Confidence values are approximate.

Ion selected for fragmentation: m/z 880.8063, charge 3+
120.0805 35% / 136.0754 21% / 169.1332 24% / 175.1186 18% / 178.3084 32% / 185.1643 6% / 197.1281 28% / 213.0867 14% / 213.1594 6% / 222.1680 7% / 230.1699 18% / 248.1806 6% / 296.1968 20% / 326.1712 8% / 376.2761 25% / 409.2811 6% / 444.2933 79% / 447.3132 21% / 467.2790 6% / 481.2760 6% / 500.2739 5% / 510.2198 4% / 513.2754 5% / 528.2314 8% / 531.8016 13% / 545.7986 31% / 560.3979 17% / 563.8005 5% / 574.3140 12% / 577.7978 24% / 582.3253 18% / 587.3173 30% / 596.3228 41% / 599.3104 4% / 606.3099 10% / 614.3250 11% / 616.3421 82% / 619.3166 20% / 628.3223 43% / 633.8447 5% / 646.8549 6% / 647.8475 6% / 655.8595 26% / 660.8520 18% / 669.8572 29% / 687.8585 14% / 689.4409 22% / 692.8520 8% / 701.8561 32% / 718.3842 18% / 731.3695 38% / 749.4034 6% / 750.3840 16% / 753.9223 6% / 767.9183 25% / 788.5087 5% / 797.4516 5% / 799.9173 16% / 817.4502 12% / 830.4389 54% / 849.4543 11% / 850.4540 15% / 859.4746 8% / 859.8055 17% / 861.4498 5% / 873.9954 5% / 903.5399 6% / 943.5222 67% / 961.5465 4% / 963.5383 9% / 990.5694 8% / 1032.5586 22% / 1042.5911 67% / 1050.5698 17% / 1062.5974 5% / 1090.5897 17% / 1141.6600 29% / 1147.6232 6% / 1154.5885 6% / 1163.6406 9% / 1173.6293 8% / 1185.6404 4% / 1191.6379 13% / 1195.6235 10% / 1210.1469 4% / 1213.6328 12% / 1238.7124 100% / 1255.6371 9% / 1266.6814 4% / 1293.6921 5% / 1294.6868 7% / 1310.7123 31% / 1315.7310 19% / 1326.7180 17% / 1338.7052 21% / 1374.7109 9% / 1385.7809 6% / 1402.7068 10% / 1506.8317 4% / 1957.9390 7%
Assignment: (+229.16)-RM(+15.99)PTFFETFPVVLVDGDGIVR (confidence 99%)
Monoisotopic mass: 2639.3984 Da
Mass error: -0.5 ppm
Matched intensity: 55%
Cleavages seen: 12 of 20
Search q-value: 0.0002
Source protein: Photosystem II CP47 reaction center protein (psbB, P56777)
Species: Arabidopsis thaliana
Measured neutral mass: 2639.397 Da
Residues the ladder does not order: R1-F6, G16-D17, G18-V20
Marked peaks: F immonium 120.0805, internal PV-CO 169.1332, y1 175.1186, internal VL-CO 185.1643, internal PV 197.1281, internal VL 213.1594, intact tag 230.1699, internal PVV 296.1968, internal PVVL 409.2811, y4 444.2933, b6²⁺ 513.2754, b7²⁺ 577.7978, y6-NH3 599.3104, y6 616.3421, b8-H2O²⁺ 619.3166, b8²⁺ 628.3223, b9-H2O²⁺ 692.8520, b9²⁺ 701.8561, y7 731.3695, b10²⁺ 750.3840, b11²⁺ 799.9173, y8 830.4389, b12²⁺ 849.4543, prec-CH4SO³⁺ 859.4746, prec-CH4SO³⁺+i 859.8055, b5-NH3 861.4498, y9 943.5222, b6-CH4SO 961.5465, y10 1042.5911, b7-CH4SO 1090.5897, y11 1141.6600, b7 1154.5885, b8-CH4SO 1191.6379, y12 1238.7124, b8 1255.6371, b9-CH4SO 1338.7052, a9 1374.7109, y13 1385.7809, b9 1402.7068

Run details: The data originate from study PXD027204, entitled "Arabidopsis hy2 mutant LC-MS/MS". Sample from Arabidopsis thaliana. Sample details: strain: Col-4; material: seedlings; genotype: wild type; medium: half-strength Murashige and Skoog, 1% sucrose, agar; fraction: 5. Proteolytic enzyme: trypsin. Spectra from Orbitrap Fusion Lumos, fragmentation method HCD.